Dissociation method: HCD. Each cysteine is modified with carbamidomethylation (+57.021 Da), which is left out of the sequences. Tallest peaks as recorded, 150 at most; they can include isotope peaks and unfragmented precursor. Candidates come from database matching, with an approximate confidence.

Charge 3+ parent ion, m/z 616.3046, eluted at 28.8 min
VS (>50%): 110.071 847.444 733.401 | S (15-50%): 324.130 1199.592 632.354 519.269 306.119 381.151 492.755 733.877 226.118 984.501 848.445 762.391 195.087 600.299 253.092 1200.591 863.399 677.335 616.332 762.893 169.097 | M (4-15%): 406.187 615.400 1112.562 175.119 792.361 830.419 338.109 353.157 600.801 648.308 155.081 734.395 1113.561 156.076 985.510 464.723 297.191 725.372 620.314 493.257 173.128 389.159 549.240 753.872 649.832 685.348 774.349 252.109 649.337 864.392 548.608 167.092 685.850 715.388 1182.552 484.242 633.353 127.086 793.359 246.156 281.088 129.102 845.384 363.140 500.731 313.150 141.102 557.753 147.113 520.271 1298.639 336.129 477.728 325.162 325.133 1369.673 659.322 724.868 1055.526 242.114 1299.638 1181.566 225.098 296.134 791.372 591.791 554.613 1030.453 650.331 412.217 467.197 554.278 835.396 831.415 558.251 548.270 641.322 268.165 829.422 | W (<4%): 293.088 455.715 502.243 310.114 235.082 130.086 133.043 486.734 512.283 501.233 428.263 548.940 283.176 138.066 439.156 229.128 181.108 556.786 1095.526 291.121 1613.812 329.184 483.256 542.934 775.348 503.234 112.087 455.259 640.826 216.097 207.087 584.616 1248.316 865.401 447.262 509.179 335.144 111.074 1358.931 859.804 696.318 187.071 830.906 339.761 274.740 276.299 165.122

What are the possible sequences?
{"ADHGPAVSGAHNTIICAR": "99%"}

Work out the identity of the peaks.
110.071 Imm-H, 847.444 y7, 733.401 y6, 324.130 b3, 1199.592 y11, 632.354 y5, 519.269 y4, 306.119 b3-H2O, 381.151 b4, 492.755 y8(2+), 733.877 y14(2+), 226.118 GPA internal, 984.501 y8, 848.445 y7 M+1, 762.391 y15(2+), 195.087 HG internal, 600.299 y11(2+), 253.092 DH internal, 1200.591 y11 M+1, 863.399 b10, 762.893 y15(2+) M+1, 169.097 PA internal, 406.187 y3, 1112.562 y10, 175.119 y1, 792.361 b9, 830.419 y7-NH3, 353.157 a4, 600.801 y11(2+) M+1, 648.308 b7, 155.081 GP internal, 1113.561 y10 M+1, 985.510 y8 M+1, 725.372 y14-NH3(2+), 620.314 a7, 493.257 y8(2+) M+1, 389.159 y3-NH3, 549.240 b6, 753.872 y15-NH3(2+), 649.832 y12(2+), 685.348 y13(2+), 774.349 b9-H2O, 252.109 HN internal, 167.092 HG-CO internal, 685.850 y13(2+) M+1, 715.388 y6-H2O, 484.242 y8-NH3(2+), 633.353 y5 M+1, 127.086 GP-CO internal, 793.359 b9 M+1, 246.156 y2, 845.384 b10-H2O, 363.140 b4-H2O, 500.731 b11(2+), 141.102 PA-CO internal, 557.753 b12(2+), 520.271 y4 M+1, 325.133 b3 M+1, 724.868 y14-H2O(2+), 225.098 DH-CO internal, 296.134 a3, 591.791 y11-NH3(2+), 554.613 y16(3+) M+1, 650.331 y12(2+) M+1, 412.217 PAVSG internal, 554.278 y16(3+), 558.251 b12(2+) M+1, 548.270 y10-NH3(2+), 641.322 y12-NH3(2+), 268.165 PAV internal, 502.243 y4-NH3, 310.114 DHG internal, 133.043 Imm-C(cam), 501.233 b11(2+) M+1, 229.128 y2-NH3, 556.786 y10(2+), 1095.526 y10-NH3, 483.256 PAVSGA internal, 775.348 b9-H2O M+1, 112.087 Imm-R-NH3, 640.826 y12-H2O(2+), 216.097 NT internal, 111.074 Imm-H M+1, 187.071 b2